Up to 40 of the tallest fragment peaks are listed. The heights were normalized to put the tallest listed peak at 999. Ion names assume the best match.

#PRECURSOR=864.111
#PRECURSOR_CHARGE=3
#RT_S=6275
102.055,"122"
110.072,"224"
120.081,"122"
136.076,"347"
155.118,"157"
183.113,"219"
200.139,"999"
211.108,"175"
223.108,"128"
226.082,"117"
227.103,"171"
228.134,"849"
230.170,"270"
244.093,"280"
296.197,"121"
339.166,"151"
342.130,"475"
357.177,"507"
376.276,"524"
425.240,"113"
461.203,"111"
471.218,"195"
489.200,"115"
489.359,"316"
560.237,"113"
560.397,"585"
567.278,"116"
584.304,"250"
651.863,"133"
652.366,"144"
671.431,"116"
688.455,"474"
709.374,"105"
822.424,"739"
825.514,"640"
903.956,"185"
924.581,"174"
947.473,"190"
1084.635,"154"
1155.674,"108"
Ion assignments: [(376.276, "y1"), (489.359, "y2"), (560.397, "y3"), (688.455, "y4"), (825.514, "y5"), (924.581, "y6"), (651.863, "y9^2+"), (709.374, "y10^2+"), (822.424, "y12^2+"), (903.956, "y13^2+"), (228.134, "b2"), (357.177, "b3"), (471.218, "b4"), (584.304, "b5"), (671.431, "y4-NH3"), (211.108, "b2-NH3"), (339.166, "b3-H2O"), (567.278, "b5-NH3"), (200.139, "a2"), (226.082, "internal-EN-H2O"), (227.103, "internal-PE"), (244.093, "internal-EN"), (342.130, "internal-PED"), (489.200, "internal-PEDF"), (560.237, "internal-PEDFA"), (102.055, "E immonium"), (110.072, "H immonium"), (120.081, "F immonium"), (136.076, "Y immonium"), (230.170, "tag ion"), (652.366, "y9^2+ isotope")]
Candidate: NLENLLSYPEDFAC(+57.02)VHQALK(+229.16) (confident, 99%)
Mods: carbamidomethylation on C14 and a TMT 6/10/11-plex tag on K20
Share of listed intensity explained: 88%
Bond coverage: 14 of 19
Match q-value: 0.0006
Protein match: Serpin family G member 1 (SERPING1, A0A8P0NZC4)
Neutral mass: 2589.311 Da
Order not fixed by the main ion series: N1-L2, L6-S7, P9-E10, F12-C14

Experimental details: The sample originates from Canis lupus familiaris. Cerebrospinal fluid proteomes of healthy dogs, dogs with idiopathic epilepsy with or without antiepileptic medication, and dogs with seizures due to structural brain abnormalities were compared. Individual samples were TMT-labelled and multiplexed with a pooled internal standard. Conditions of this sample: material: cerebrospinal fluid. The protease used was trypsin. Spectrometer: Q Exactive Plus.